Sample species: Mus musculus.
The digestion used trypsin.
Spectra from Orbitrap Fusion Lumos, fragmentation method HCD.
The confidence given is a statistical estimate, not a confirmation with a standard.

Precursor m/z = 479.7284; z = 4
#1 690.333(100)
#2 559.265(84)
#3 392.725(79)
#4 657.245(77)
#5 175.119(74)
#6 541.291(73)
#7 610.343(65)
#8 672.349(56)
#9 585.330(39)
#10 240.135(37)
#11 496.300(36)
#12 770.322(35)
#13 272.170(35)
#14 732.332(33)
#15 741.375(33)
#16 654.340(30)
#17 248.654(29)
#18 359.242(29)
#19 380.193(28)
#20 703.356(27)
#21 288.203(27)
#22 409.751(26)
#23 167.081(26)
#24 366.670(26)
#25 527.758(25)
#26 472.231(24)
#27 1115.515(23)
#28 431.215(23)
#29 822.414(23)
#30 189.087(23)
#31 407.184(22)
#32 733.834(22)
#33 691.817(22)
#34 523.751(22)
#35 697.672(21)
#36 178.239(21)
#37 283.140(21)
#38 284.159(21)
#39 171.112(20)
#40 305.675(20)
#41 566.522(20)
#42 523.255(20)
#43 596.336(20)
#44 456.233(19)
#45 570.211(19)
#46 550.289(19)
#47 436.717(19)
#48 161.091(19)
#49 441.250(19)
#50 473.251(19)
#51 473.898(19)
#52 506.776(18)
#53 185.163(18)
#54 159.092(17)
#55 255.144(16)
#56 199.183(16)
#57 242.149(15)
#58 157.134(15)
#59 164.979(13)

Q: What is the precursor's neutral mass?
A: In daltons, 1914.884, from (m/z − 1.00728) × 4.

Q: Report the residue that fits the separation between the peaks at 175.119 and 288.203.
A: The gap is 113.084, which matches leucine or isoleucine (L/I), residue mass 113.084.

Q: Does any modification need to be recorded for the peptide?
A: No modification to report.

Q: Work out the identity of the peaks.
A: 175.119 [y(1) +R]; 288.203 [y(2) +I]; 359.242 [y(3) +A]; 496.300 [y(4) +H]; 248.654 [y(4) 2+]; 610.343 [y(6) +GG]; 305.675 [y(6) 2+]; 741.375 [y(7) +M]; 1115.515 [y(11)]; 672.349 [b(6)]; 436.717 [b(8) 2+ +EA]; 654.340 [b(6)-H2O]; 770.322 [b(15)-H2O 2+]

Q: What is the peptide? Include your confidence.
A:
* SGVYKHEAGDMMGGHAIR - 99%

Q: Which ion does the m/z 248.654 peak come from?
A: m/z 248.654 = y(4) 2+; the last 4 residues (HAIR), charge 2+.